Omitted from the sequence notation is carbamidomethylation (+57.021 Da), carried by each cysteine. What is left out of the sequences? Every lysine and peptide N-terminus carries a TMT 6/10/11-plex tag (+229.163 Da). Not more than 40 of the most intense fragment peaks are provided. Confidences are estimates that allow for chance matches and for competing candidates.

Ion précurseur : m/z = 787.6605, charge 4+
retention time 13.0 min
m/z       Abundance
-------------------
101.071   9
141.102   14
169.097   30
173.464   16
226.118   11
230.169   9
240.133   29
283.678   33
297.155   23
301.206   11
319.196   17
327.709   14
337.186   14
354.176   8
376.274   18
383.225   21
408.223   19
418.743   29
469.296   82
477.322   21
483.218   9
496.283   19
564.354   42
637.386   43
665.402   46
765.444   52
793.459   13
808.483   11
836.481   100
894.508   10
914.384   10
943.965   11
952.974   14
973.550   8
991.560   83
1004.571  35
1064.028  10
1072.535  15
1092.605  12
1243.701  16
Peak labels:
376.27 y1 +K
477.32 y2 +T
564.35 y3 +S
665.40 y4 +T
793.46 y5 +Q
894.51 y6 +T
991.56 y7 +P
496.28 y7 2+
1092.61 y8 +T
952.97 y15 2+
1072.54 y18 2+ +PAA
301.21 b1 +A
469.30 b3 +PA
637.39 b5 +PA
765.44 b6 +Q
836.48 b7 +A
1004.57 b9 +PA
1243.70 b12 +PAA
973.55 y7-H2O
943.97 y15-H2O 2+
1064.03 y18-NH3 2+
808.48 a7
141.10 PA-CO internal
169.10 PA internal
226.12 PQ internal
240.13 APA internal
297.16 PAQ internal
337.19 PAPA internal
354.18 PQQ internal
408.22 PAPAA internal
101.07 immonium Q
230.17 tag ion
Candidates, best first:
1. APAPAQAPAPAAPQQQSEN(deam)TPTQTSTK (low, 45%)
2. APAPAQAPAPAAPQ(deam)QQSENTPTQTSTK (very low, 15%)
3. APAPAQAPAPAAPQQQ(deam)SENTPTQTSTK (very low, 15%)
4. APAPAQAPAPAAPQQ(deam)QSENTPTQTSTK (very low, 15%)
The peaks do not settle the modification site.
Source protein: Uncharacterized protein (CTHT_0025970, G0S697); Location: 344-370; Protein's organism: Chaetomium thermophilum

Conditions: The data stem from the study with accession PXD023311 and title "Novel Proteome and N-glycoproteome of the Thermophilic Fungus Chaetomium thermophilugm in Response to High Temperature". Species: Thermochaetoides thermophila. Experimental condition: strain: CGMCC 3.17990; material: mycelium; medium: CCM medium; time: 3 days growth; temperature: 30, 50 and 55 °C mixed in one TMT set; fraction: 11. Proteins were digested with trypsin. For these measurements the instrument was Q Exactive Plus and fragmentation was done by HCD.